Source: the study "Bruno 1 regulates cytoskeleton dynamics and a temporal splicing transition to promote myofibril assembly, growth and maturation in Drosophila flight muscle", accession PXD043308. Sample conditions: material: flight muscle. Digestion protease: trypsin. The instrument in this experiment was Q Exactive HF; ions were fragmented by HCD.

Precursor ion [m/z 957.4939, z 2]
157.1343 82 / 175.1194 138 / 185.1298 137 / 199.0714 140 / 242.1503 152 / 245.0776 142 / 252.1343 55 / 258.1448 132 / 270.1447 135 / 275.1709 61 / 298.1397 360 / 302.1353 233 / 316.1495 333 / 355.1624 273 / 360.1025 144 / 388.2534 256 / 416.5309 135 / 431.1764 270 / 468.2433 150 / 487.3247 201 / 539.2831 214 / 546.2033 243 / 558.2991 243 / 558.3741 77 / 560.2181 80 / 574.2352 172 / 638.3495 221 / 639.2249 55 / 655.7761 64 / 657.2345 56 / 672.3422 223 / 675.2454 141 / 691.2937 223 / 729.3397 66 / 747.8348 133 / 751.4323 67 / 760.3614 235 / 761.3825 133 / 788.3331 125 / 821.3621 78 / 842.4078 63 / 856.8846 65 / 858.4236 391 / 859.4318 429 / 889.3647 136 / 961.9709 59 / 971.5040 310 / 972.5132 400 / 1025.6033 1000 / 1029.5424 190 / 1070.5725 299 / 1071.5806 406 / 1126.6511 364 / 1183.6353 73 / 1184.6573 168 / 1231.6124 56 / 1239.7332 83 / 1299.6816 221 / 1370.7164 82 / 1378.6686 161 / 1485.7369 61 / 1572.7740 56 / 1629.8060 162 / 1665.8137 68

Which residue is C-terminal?
K, lysine.

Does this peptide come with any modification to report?
Yes, this peptide carries acetylation on the N-terminus.

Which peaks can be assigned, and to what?
199.0714 [b2-H2O] | 258.1448 [y2-NH3] | 275.1709 [y2] | 298.1397 [b3-H2O] | 302.1353 [internal SVD] | 316.1495 [b3] | 355.1624 [internal PEQ] | 360.1025 [internal DED] | 388.2534 [y3] | 431.1764 [b4] | 468.2433 [internal PEQI] | 487.3247 [y4] | 539.2831 [internal PEQIA] | 560.2181 [b5] | 638.3495 [internal PEQIAV] | 657.2345 [b6-H2O] | 675.2454 [b6] | 788.3331 [b7] | 889.3647 [b8] | 1025.6033 [y9] | 1126.6511 [y10] | 1239.7332 [y11]

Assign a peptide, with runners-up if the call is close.
[Acetyl]-SSVDEDLTPEQIAVLQK (prob. 0.99)

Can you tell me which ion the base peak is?
Identity of m/z 1025.6033: y9 - the last 9 residues (PEQIAVLQK), charge 1+.

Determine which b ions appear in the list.
b3, b4, b5, b6, b7 and b8.

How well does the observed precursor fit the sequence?
m/z calculated: 957.4888. Resulting error: +5.4 ppm.